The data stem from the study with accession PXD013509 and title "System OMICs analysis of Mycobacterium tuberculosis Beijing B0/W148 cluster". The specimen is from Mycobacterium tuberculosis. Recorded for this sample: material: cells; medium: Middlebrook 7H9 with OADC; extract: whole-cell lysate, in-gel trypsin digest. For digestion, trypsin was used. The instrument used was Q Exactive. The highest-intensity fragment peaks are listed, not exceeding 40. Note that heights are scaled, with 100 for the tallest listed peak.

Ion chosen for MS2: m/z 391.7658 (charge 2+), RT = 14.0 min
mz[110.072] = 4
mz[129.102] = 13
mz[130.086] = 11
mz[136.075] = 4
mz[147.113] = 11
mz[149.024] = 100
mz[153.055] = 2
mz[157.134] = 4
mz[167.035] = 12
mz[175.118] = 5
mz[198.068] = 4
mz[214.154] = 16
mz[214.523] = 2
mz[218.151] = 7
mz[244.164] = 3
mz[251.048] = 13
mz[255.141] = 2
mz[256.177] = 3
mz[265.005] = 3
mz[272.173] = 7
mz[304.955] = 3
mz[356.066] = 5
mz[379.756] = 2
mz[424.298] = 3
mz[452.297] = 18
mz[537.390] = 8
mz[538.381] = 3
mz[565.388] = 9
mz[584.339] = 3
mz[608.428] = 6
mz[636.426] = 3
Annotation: 147.11 (y1+ +K), 218.15 (y2+ +A), 256.18 (b2+ +RV), 452.30 (b4+ +PV), 565.39 (b5+ +I), 636.43 (b6+ +A), 129.10 (y1-H2O+), 130.09 (y1-NH3+), 537.39 (a5+), 608.43 (a6+)
Leading candidate: RVPVIAK
How sure: 0.99
Bond coverage: 4 of 6; From protein: Pyruvate kinase (pyk, P9WKE5); Position in protein: 212-218